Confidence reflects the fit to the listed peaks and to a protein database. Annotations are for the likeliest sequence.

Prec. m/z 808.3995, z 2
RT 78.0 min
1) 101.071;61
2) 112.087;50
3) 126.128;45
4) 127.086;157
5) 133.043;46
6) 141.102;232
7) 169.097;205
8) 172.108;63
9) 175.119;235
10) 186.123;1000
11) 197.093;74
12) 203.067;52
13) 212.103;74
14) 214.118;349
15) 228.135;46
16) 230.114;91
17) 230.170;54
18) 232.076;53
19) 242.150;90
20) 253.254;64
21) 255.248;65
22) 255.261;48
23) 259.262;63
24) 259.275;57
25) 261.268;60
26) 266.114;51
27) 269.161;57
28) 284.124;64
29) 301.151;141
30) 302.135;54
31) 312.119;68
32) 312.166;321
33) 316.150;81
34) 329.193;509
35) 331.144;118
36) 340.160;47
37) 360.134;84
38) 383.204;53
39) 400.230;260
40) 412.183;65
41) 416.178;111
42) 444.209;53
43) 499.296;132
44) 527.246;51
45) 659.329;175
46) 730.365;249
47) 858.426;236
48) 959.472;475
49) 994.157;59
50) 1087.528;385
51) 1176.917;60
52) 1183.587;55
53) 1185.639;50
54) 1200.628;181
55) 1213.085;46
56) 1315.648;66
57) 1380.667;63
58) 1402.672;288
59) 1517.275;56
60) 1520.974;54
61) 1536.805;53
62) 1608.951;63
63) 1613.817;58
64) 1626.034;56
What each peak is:
y1: 175.119
y3: 329.193
y4: 400.230
y5: 499.296
y6: 659.329
y7: 730.365
y8: 858.426
y9: 959.472
y10: 1087.528
y12: 1315.648
y13: 1402.672
b2: 214.118
b3: 301.151
b4: 416.178
y3-NH3: 312.166
y4-NH3: 383.204
y11-NH3: 1183.587
b2-NH3: 197.093
b3-NH3: 284.124
a2: 186.123
internal AP-CO: 141.102
internal AP: 169.097
internal SD: 203.067
internal QT-H2O: 212.103
internal QT: 230.114
internal AC[Carbamidomethyl]: 232.076
internal LQ: 242.150
internal VSD: 302.135
internal SDL: 316.150
internal AC[Carbamidomethyl]V: 331.144
internal QAC[Carbamidomethyl]: 360.134
internal SDLQ: 444.209
imm. Q: 101.071
imm. R-NH3: 112.087
imm. C(cam): 133.043
Top candidate: NVSDLQTQAC[Carbamidomethyl]VAPGR, confident, 99%
Mods: carbamidomethylation on C10; Elemental formula: C65H110N22O24S; Precursor error: +3.7 ppm; Explained intensity: 78%; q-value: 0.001; From protein: Arsenite methyltransferase (MGAL_10B025177, A0A8B6F131); Species: Mytilus galloprovincialis; Neutral mass: 1614.784 Da

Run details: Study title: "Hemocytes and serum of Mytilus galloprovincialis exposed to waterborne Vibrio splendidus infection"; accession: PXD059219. In terms of species, the sample is from Mytilus galloprovincialis. Conditions of this sample: run type: fraction series; material: hemocytes; tmt mix: 5 control and 5 Vibrio splendidus infected pools; fraction: high pH fraction 1. The peptides result from digestion with trypsin. Mass spectrometer used: LTQ Orbitrap Elite.